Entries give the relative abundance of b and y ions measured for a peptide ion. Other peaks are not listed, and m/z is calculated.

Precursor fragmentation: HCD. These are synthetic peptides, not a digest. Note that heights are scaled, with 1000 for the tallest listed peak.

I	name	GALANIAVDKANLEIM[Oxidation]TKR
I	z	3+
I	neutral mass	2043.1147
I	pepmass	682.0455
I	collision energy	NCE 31
> (752.911, 1000) <y13 2+>
> (242.150, 640) <b3>
> (866.475, 500) <y15 2+>
> (901.993, 410) <y16 2+>
> (667.858, 320) <y11 2+>
> (809.453, 310) <y14 2+>
> (717.393, 300) <y12 2+>
> (175.119, 260) <y1>
> (610.345, 190) <y10 2+>
> (313.187, 180) <b4>
> (664.381, 150) <y5>
> (793.424, 150) <y6>
> (1091.588, 150) <y9>
> (427.230, 110) <b5>
> (540.314, 110) <b6>
> (1020.551, 110) <y8>
> (551.297, 80) <y4>
> (958.535, 80) <y17 2+>
> (129.066, 70) <b2>
> (906.508, 70) <y7>
> (611.351, 50) <b7>
> (1334.710, 50) <y11>
> (332.694, 40) <y5 2+>
> (404.262, 40) <y3>
> (1219.683, 40) <y10>
> (303.214, 30) <y2>
> (397.215, 20) <y6 2+>
> (453.758, 20) <y7 2+>
> (546.298, 20) <y9 2+>
> (1433.778, 20) <y12>
END

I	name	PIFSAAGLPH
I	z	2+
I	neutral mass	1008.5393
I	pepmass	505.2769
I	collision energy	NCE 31
> (156.077, 1000) <y1>
> (253.130, 770) <y2>
> (211.144, 270) <b2>
> (799.410, 190) <y8>
> (652.341, 80) <y7>
> (423.235, 50) <y4>
> (494.272, 50) <y5>
> (565.309, 50) <y6>
> (854.477, 50) <b9>
> (358.213, 40) <b3>
> (644.340, 40) <b7>
> (400.208, 20) <y8 2+>
> (516.282, 20) <b5>
> (587.319, 20) <b6>
> (912.494, 20) <y9>
END

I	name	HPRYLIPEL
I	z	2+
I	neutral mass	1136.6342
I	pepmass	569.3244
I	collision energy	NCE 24
> (780.452, 1000) <b6>
> (358.197, 860) <y3>
> (503.777, 400) <b8 2+>
> (1000.583, 220) <y8>
> (439.256, 110) <b7 2+>
> (390.729, 80) <b6 2+>
> (132.102, 60) <y1>
> (471.281, 50) <y4>
> (667.367, 50) <b5>
> (500.795, 40) <y8 2+>
> (1006.547, 40) <b8>
> (235.119, 30) <b2>
> (903.530, 30) <y7>
> (261.145, 10) <y2>
END

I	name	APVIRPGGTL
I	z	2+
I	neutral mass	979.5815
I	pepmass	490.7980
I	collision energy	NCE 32
> (713.430, 1000) <y7>
> (812.499, 880) <y8>
> (455.279, 450) <y9 2+>
> (169.097, 340) <b2>
> (600.346, 290) <y6>
> (132.102, 250) <y1>
> (444.245, 170) <y5>
> (909.552, 160) <y9>
> (268.166, 140) <b3>
> (233.150, 80) <y2>
> (537.351, 80) <b5>
> (748.446, 50) <b8>
END

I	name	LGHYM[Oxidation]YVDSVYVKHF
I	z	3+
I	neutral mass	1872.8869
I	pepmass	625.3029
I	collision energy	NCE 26
> (693.372, 1000) <y5>
> (166.086, 450) <y1>
> (303.145, 430) <y2>
> (781.334, 350) <b6>
> (347.190, 330) <y5 2+>
> (994.499, 310) <y8>
> (440.240, 290) <y7 2+>
> (498.218, 270) <b8 2+>
> (530.309, 260) <y4>
> (541.734, 220) <b9 2+>
> (1082.461, 210) <b9>
> (431.240, 190) <y3>
> (792.440, 180) <y6>
> (308.172, 160) <b3>
> (391.171, 160) <b6 2+>
> (618.270, 160) <b5>
> (879.472, 160) <y7>
> (547.287, 140) <y9 2+>
> (880.402, 140) <b7>
> (783.869, 120) <y12 2+>
> (497.753, 110) <y8 2+>
> (396.724, 90) <y6 2+>
> (440.705, 90) <b7 2+>
> (854.911, 80) <b14 2+>
> (1181.530, 80) <b10>
> (471.235, 60) <b4>
> (702.337, 50) <y11 2+>
> (852.398, 40) <y13 2+>
> (880.909, 40) <y14 2+>
> (171.113, 30) <b2>
END

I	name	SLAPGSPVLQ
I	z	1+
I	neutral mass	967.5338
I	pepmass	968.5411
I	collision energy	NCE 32
> (697.388, 1000) <y7>
> (456.282, 860) <y4>
> (260.160, 510) <y2>
> (768.425, 220) <y8>
> (147.076, 100) <y1>
> (513.267, 90) <b6>
> (543.314, 90) <y5>
> (201.123, 60) <b2>
> (709.388, 50) <b8>
> (272.160, 40) <b3>
> (822.472, 40) <b9>
> (359.229, 20) <y3>
END

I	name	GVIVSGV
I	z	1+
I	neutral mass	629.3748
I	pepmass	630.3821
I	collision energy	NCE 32
> (270.181, 1000) <b3>
> (262.140, 170) <y3>
> (369.250, 120) <b4>
> (361.208, 110) <y4>
> (175.108, 90) <y2>
> (157.097, 70) <b2>
> (456.282, 70) <b5>
> (118.086, 20) <y1>
> (474.292, 20) <y5>
> (513.303, 20) <b6>
END

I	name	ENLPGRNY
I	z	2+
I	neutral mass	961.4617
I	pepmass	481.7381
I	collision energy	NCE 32
> (606.299, 1000) <y5>
> (244.093, 260) <b2>
> (303.653, 210) <y5 2+>
> (182.081, 190) <y1>
> (509.247, 150) <y4>
> (719.383, 100) <y6>
> (357.177, 10) <b3>
> (391.201, 10) <b7 2+>
> (452.225, 10) <y3>
END

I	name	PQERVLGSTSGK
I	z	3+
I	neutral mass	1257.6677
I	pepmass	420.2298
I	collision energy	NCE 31
> (581.315, 1000) <y11 2+>
> (517.285, 290) <y10 2+>
> (536.267, 180) <y6>
> (204.134, 170) <y2>
> (147.113, 140) <y1>
> (291.166, 130) <y3>
> (226.119, 90) <b2>
> (256.135, 80) <b4 2+>
> (362.211, 50) <b6 2+>
> (392.214, 50) <y4>
> (479.246, 50) <y5>
> (649.352, 50) <y7>
> (305.669, 40) <b5 2+>
> (452.764, 40) <y9 2+>
> (511.262, 40) <b4>
> (610.331, 40) <b5>
> (780.436, 40) <b7>
> (867.468, 40) <b8>
> (434.238, 30) <b8 2+>
> (723.415, 30) <b6>
> (390.722, 20) <b7 2+>
> (484.762, 20) <b9 2+>
> (748.420, 20) <y8>
> (968.516, 20) <b9>
> (355.161, 10) <b3>
END